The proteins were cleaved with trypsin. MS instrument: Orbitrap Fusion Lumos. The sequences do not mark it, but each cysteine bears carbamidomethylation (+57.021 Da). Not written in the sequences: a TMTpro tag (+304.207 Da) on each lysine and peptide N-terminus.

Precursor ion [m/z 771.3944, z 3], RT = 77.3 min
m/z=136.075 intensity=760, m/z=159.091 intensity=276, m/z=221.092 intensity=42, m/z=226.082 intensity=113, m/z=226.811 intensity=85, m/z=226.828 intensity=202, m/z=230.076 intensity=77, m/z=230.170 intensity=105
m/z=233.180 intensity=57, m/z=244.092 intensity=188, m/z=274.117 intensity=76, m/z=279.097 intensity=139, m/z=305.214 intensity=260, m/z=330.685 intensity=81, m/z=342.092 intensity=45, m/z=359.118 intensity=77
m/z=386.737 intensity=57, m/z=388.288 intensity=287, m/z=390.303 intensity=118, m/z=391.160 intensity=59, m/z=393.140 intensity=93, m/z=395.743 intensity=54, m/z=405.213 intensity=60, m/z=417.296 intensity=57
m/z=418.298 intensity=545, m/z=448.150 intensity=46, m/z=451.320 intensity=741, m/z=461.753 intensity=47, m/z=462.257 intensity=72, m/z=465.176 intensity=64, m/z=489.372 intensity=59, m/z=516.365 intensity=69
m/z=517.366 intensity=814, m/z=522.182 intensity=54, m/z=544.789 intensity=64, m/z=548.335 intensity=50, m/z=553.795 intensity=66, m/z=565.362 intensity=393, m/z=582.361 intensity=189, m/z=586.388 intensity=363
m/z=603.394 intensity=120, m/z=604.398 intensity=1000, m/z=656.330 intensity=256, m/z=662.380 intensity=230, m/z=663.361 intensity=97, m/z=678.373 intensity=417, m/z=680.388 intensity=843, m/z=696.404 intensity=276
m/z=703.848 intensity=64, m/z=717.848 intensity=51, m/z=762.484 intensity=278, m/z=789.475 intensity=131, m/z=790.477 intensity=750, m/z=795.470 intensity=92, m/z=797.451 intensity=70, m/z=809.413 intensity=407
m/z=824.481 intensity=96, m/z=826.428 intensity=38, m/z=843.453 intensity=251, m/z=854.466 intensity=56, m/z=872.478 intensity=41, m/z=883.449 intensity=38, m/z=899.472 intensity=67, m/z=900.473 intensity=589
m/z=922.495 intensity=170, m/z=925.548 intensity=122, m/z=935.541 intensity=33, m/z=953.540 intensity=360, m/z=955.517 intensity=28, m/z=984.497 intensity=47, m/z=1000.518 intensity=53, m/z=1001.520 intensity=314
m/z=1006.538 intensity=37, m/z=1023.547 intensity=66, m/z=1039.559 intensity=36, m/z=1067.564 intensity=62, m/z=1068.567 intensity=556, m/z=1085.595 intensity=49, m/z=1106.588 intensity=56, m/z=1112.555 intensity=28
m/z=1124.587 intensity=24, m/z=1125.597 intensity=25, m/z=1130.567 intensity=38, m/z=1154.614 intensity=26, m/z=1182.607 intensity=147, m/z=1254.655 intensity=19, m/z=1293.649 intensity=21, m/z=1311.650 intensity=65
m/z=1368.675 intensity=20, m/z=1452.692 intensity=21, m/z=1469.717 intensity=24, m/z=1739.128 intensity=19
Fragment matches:
604.398	b3
680.388	y3
517.366	b2
136.075	imm(Y)
790.477	b4
451.320	y1
900.473	y5
1068.567	b6
418.298	b1
565.362	y2
586.388	b3-H2O
953.540	b5
1001.520	y6
762.484	a4
159.091	imm(W)
305.214	intact tag
843.453	y4
662.380	y3-H2O
244.092	int NE
1182.607	b7
279.097	int YD
925.548	a5
390.303	a1
226.082	int NE-H2O
663.361	y3-NH3
393.140	int YDN
359.118	int DNE
230.076	int DN
274.117	int SW
1311.650	b8
465.176	int WYD
489.372	a2
522.182	int YDNE
548.335	y2-NH3
984.497	y6-NH3
221.092	int GY
826.428	y4-NH3
1130.567	y7
883.449	y5-NH3
1112.555	y7-H2O
1154.614	a7
1469.717	b10
1293.649	b8-H2O
1452.692	b10-NH3
Call: LVSWYDNETGYS[+27.9949]NK, probability 0.90
Modified residues: formylation on S12
Chemical formula: C92[13C]14H156N20[15N]4O33
Matched intensity: 71%
Cleavages seen: 13 of 13
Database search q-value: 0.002
Precursor neutral mass: 2311.161 Da